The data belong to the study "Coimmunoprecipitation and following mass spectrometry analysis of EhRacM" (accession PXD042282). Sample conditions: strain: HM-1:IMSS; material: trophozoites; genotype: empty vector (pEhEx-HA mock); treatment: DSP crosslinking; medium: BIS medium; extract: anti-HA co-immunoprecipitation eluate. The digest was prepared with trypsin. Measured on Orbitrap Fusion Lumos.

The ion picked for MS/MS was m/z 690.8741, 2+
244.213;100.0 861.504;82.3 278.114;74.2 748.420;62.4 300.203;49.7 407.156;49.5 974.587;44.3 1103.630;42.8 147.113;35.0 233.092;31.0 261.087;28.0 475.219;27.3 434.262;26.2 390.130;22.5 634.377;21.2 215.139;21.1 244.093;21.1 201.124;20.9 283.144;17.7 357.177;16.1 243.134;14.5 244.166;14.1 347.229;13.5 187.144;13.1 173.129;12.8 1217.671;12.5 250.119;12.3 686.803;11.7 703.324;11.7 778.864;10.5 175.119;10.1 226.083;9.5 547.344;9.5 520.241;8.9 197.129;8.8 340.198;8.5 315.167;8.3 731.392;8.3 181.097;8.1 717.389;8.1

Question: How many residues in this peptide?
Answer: The peptide is 12 residues long.

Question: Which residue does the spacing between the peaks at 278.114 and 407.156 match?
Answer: Subtraction gives 129.042, which matches the residue mass of glutamate (E) (129.043).

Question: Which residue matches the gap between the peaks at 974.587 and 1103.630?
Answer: A residue mass of 129.043, that of glutamate (E), matches the observed gap of 129.043.

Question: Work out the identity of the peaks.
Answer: y1 at 147.11; y3 at 347.23; y4 at 434.26; y5 at 547.34; y6 at 634.38; y7 at 748.42; y8 at 861.50; y9 at 974.59; y10 at 1103.63; y11 at 1217.67; b2 at 278.11; b3 at 407.16; b4 at 520.24; y7-NH3 at 731.39; b2-NH3 at 261.09; b3-NH3 at 390.13; a2 at 250.12; internal SL-CO at 173.13; internal SL at 201.12; internal EL-CO at 215.14; internal NE-H2O at 226.08; internal EL at 243.13; internal NE at 244.09; internal LNS at 315.17; internal NEL at 357.18

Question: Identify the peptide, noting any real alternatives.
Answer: YNELLNSLSSIK
Probability correct: 0.99

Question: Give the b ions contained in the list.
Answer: b2, b3 and b4.

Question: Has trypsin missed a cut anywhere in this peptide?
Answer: It has none.

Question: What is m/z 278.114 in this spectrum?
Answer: The ion observed at m/z 278.114 is b2. It represents the first 2 residues (YN), charge 1+.

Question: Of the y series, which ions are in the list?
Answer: y1, y3, y4, y5, y6, y7, y8, y9, y10 and y11.